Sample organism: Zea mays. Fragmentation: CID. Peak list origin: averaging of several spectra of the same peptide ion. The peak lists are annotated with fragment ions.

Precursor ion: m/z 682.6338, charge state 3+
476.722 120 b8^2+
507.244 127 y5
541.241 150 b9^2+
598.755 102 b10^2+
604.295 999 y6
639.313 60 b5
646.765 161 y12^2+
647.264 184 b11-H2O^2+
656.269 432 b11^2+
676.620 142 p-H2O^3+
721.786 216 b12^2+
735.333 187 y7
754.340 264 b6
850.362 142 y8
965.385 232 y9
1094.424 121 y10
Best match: HFKPEDPTEDDMPSTSGR
Reliability: probable, 90%
Other contenders: none
Modifications: none
Bonds covered: 8 of 17